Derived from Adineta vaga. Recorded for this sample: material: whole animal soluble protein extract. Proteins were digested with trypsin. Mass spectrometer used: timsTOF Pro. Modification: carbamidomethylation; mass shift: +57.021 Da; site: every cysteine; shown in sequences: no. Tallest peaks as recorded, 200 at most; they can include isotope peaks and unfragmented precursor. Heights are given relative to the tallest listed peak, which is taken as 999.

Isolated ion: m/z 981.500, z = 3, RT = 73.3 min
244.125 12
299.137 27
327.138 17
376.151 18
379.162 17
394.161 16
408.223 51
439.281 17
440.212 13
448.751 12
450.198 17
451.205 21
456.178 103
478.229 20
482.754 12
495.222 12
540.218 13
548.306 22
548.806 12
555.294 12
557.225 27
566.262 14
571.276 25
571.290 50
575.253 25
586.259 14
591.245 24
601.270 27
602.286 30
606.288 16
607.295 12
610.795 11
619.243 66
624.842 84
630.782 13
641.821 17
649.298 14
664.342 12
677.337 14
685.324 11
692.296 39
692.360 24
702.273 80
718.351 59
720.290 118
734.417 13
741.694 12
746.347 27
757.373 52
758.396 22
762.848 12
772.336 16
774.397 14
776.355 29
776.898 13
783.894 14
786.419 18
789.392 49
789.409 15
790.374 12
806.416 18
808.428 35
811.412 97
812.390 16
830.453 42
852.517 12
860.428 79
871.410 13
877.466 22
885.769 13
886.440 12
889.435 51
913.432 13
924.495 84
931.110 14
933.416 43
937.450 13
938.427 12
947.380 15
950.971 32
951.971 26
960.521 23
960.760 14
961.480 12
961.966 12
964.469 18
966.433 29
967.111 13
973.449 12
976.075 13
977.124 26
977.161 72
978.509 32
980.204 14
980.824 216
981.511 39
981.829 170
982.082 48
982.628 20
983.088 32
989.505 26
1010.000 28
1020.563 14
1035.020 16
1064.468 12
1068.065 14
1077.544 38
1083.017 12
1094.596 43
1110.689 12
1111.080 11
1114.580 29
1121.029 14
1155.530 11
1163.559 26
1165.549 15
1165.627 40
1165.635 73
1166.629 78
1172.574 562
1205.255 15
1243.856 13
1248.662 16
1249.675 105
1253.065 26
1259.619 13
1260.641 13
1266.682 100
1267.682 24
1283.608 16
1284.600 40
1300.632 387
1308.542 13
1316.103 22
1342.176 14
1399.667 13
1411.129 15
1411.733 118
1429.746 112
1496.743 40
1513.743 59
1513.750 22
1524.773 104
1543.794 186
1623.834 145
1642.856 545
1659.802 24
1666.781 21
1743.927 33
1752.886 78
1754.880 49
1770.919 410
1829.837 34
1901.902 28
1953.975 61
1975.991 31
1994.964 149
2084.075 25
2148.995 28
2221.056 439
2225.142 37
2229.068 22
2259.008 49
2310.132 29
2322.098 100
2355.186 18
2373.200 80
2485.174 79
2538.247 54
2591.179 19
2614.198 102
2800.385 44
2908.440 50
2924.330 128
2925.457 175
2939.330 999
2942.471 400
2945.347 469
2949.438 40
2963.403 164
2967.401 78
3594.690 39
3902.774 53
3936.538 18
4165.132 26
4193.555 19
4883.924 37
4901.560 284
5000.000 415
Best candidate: NESNRPIIGIATYNVQPSQAAFYFNK
Match confidence: 0.99
Alternatives: none close
Chemical formula: C133H200N36O40
Theoretical neutral mass: 2941.4723 Da
Share of listed intensity explained: 37%
Cleavages seen: 16 of 25
Residues whose order the peaks leave open: N1-N4, P6-I7, G9-I10, P17-Q19, F24-K26
Fragment annotation: 1172.574 y10, 1642.856 b15, 1770.919 b16, 2942.471 precursor, 1300.632 y11, 1543.794 b14, 1411.733 b13-H2O, 1429.746 b13, 1249.675 y22++, 1266.682 b12, 811.412 b7, 924.495 b8, 624.842 b12-H2O++, 860.428 y7, 1166.629 b11 isotope, 1752.886 b16-H2O, 1165.635 b11, 718.351 y5, 1513.743 y13, 757.373 y13++, 889.435 y15++, 408.223 y3, 571.290 y4, 789.392 y6, 1094.596 b10, 1496.743 y13-NH3, 1077.544 b20++, 2225.142 b21, 1114.580 y20-NH3++, 1010.000 y18++, 601.270 b5, 1659.802 y14-NH3, 1267.682 b12 isotope, 877.466 b16-NH3++, 478.229 int. TYNV, 964.469 b9-NH3, 2355.186 b22-NH3, 379.162 int. TYN, 450.198 int. ATYN, 641.821 y11-H2O++, 1248.662 b12-H2O, 1283.608 y11-NH3, 1259.619 b23-NH3++, 244.125 y2-NH3, 482.754 b9-NH3++, 1155.530 y10-NH3